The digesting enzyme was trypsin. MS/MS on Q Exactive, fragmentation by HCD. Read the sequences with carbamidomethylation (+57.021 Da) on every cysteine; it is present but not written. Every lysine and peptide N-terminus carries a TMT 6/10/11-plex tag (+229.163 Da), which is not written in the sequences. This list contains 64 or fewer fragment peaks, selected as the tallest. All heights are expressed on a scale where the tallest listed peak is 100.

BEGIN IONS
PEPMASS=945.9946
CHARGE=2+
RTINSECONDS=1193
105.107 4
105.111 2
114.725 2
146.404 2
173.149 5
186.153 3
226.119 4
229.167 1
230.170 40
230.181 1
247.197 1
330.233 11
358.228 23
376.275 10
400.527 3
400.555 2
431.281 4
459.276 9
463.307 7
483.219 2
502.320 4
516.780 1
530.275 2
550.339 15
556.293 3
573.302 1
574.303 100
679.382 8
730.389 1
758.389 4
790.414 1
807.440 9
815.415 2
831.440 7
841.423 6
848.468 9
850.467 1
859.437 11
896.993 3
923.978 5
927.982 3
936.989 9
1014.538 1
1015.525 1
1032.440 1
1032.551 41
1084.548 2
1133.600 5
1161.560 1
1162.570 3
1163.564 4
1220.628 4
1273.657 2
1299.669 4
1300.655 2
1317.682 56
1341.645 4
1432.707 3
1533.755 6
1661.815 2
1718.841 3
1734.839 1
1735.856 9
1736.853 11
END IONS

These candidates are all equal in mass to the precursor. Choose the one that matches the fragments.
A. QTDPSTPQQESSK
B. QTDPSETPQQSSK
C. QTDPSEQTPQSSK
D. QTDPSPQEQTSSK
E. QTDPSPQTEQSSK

A

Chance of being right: 0.99
Identified fragments: int. PQ (226.119), intact tag (230.170), a(1) (330.233), b(1) (358.228), y(1) (376.275), a(2) (431.281), b(2) (459.276), y(2) (463.307), int. PQQE (483.219), y(7)^2+ (516.780), y(3) (550.339), b(3)-18 (556.293), b(3) (574.303), y(4) (679.382), a(5) (730.389), b(5) (758.389), y(5)-17 (790.414), y(5) (807.440), a(6) (831.440), b(6)-18 (841.423), b(6) (859.437), prec-18^2+ (936.989), y(7)-18 (1014.538), y(7)-17 (1015.525), y(7) (1032.551), b(8) (1084.548), y(8) (1133.600), y(9) (1220.628), y(10)-18 (1299.669), y(10)-17 (1300.655), y(10) (1317.682), b(10) (1341.645), y(11) (1432.707), y(12) (1533.755)